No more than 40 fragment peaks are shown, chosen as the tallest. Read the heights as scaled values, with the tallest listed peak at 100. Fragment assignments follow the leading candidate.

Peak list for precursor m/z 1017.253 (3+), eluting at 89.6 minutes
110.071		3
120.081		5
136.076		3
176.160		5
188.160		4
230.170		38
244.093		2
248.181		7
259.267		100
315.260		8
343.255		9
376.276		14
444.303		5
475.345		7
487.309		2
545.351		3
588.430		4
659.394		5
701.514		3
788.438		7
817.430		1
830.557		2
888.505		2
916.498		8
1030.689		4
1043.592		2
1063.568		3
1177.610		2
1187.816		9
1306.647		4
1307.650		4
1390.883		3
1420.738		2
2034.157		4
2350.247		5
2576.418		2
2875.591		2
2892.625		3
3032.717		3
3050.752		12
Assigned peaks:
mz,ion
376.276,y1 +K[TMT6plex]
475.345,y2 +V
588.430,y3 +I
701.514,y4 +I
830.557,y5 +E
1187.816,y6 +K[TMT6plex]
343.255,b1 +[TMT6plex]-I
444.303,b2 +T
545.351,b3 +T
659.394,b4 +N
788.438,b5 +E
916.498,b6 +Q
1063.568,b7 +F
1177.610,b8 +N
1306.647,b9 +E
315.260,a1
888.505,a6
120.081,imm F
230.170,cleaved tag
1307.650,b9 M+1
Sequences that fit:
1. [TMT6plex]-ITTNEQFNELIQSDK[TMT6plex]EIIVK[TMT6plex] (0.99)
Formula: C128[13C]12H232N29[15N]3O42
Theoretical neutral mass: 3048.7316 Da
Bonds covered: 15 of 19
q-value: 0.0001
From protein: Thioredoxin-like protein YdbP (ydbP, P96611)
Precursor neutral mass: 3048.737 Da
Residues whose order the peaks leave open: L10-D14

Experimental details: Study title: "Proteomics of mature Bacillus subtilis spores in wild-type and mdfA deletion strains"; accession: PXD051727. Derived from Bacillus subtilis PY79. Sample details: strain: PY79; material: mature spores; extract: high pH reversed-phase peptide fraction; fraction: 5. Digest: trypsin. Analysis was carried out on Orbitrap Fusion.